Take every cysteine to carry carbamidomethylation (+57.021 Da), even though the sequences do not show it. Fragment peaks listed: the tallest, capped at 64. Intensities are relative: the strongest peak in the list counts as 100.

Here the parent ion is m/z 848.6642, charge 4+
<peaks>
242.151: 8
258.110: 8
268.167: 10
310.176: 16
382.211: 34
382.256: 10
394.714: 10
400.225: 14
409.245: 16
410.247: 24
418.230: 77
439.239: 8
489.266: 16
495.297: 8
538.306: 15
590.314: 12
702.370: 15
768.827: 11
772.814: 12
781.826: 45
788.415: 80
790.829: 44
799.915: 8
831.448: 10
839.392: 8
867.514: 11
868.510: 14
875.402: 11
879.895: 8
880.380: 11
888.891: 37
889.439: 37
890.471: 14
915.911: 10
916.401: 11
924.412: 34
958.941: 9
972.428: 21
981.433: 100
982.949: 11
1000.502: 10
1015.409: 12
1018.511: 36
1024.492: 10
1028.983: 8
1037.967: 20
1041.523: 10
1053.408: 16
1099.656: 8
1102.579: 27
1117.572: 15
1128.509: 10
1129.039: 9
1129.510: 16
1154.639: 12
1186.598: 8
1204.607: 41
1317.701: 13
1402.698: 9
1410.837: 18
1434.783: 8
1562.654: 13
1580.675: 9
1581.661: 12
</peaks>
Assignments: 418.230 [y_4], 489.266 [y_5 +A], 590.314 [y_6 +T], 788.415 [y_8 +PT], 394.714 [y_8^2+], 1018.511 [y_10 +ET], 1117.572 [y_11 +V], 1204.607 [y_12 +S], 1317.701 [y_13 +I], 258.110 [b_2 +EQ], 1053.408 [b_8], 1580.675 [b_14], 790.829 [b_14^2+], 888.891 [b_16^2+ +PV], 924.412 [b_17^2+ +A], 981.433 [b_18^2+ +N], 1037.967 [b_19^2+ +I], 1024.492 [b_29^3+], 400.225 [y_4-H2O], 1000.502 [y_10-H2O], 1186.598 [y_12-H2O], 799.915 [y_16-NH3^2+], 1562.654 [b_14-H2O], 781.826 [b_14-H2O^2+], 879.895 [b_16-H2O^2+], 880.380 [b_16-NH3^2+], 915.911 [b_17-NH3^2+], 972.428 [b_18-H2O^2+], 1028.983 [b_19-H2O^2+], 1129.039 [b_21-H2O^2+], 1129.510 [b_21-NH3^2+], 268.167 [int. PVA], 382.211 [int. PVAN]
Putative IDs:
  EQFMENHHPGNSATPVANIISVETPTTAPSSK, probability 90%
Modifications: none; Mass error: +3.7 ppm; Explained intensity: 66%; Backbone bonds with an ion: 15 of 31; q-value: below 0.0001; Precursor neutral mass: 3390.628 Da; Residues whose order the peaks leave open: E1-Q2, F3-H8, P9-T14, P15-V16, E23-T24, P25-T26, S30-K32

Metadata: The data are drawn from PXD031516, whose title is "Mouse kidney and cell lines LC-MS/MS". Material from Mus musculus was analysed. Conditions of this sample: genotype: wild type. Cleavage enzyme: trypsin. Method used for fragmentation: HCD.